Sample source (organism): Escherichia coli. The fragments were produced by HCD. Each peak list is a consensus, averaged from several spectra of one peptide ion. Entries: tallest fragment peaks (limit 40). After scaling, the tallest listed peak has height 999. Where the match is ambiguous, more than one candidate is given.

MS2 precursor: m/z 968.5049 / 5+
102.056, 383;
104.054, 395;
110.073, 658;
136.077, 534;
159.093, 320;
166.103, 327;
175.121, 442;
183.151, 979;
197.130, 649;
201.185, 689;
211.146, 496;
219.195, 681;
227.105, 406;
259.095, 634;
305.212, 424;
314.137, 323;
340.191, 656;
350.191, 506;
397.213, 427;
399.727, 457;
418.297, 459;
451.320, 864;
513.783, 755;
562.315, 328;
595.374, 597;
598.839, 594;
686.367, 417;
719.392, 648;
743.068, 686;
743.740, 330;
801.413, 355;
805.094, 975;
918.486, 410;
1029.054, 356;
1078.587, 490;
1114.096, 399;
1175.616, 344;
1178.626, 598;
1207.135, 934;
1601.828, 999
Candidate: [iTRAQ8plex]-AADHVIDIGPGAGVHGGEVVAEGPLEAIMAVPESLTGQYMSGK[iTRAQ8plex]
Match probability: 0.90
Elemental formula: C198[13C]14H341N55[15N]2O67S2; Intensity explained: 80%; Bond coverage: 14 of 42; Organism: Escherichia coli
Assigned peaks: y1 (451.320) | y3 (595.374) | y8 (1175.616) | y12 (1601.828) | y12++ (801.413) | b3 (562.315) | b4++ (350.191) | b5++ (399.727) | b7++ (513.783) | b9++ (598.839) | b19++ (1029.054) | b19+++ (686.367) | b20++ (1078.587) | b20+++ (719.392) | b21++ (1114.096) | b21+++ (743.068) | b22++ (1178.626) | b23++ (1207.135) | b23+++ (805.094) | int(PL-CO) (183.151) | int(VP) (197.130) | int(PL) (211.146) | int(PE) (227.105) | int(PES) (314.137) | int(PLE) (340.191) | int(EGPL) (397.213) | imm. E (102.056) | imm. M (104.054) | imm. H (110.073) | imm. Y (136.077) | tag ion (305.212)